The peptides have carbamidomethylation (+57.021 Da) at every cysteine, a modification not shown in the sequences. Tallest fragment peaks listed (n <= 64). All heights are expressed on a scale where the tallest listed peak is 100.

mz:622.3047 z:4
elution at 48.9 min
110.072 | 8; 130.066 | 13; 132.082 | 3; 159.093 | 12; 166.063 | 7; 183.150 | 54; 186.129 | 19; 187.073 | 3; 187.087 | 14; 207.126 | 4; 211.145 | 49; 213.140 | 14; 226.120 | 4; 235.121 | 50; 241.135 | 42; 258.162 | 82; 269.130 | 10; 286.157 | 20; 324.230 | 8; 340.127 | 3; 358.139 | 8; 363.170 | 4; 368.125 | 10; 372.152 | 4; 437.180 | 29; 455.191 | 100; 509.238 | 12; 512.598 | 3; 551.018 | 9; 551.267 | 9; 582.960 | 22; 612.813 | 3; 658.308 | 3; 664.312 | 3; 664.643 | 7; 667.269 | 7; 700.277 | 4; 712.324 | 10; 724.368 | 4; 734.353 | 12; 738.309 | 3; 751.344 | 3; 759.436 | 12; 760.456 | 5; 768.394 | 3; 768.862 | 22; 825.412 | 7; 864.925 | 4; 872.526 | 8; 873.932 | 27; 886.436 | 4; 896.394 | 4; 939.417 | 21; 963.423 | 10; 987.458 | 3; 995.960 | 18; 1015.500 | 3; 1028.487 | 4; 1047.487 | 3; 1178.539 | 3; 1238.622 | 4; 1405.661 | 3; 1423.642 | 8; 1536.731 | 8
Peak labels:
- 358.14: y3+
- 455.19: y4+
- 667.27: y6+
- 738.31: y7+
- 963.42: y9+
- 1178.54: y11+
- 658.31: y12++
- 751.34: y14++
- 939.42: y18++
- 995.96: y19++
- 664.31: y19+++
- 734.35: y21+++
- 551.02: y21++++
- 286.16: b2+
- 340.13: y3-H2O+
- 437.18: y4-H2O+
- 987.46: y19-NH3++
- 258.16: a2+
- 324.23: internal PLL
- 509.24: internal PQAPD
- 110.07: imm. H
- 159.09: imm. W
- 551.27: y21++++ isotope
- 664.64: y19+++ isotope
First choice: WVPLLSGTMADHSKPQAPDPHSD, 99%
Mods: none | Explained intensity: 45% | Source protein: Transmembrane protein C1orf162 (C1orf162, Q8NEQ5) | Position in protein: 83-105 | Taxon: Homo sapiens | Measured neutral mass: 2485.190 Da

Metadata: Organism: Homo sapiens. Fragmentation type: HCD.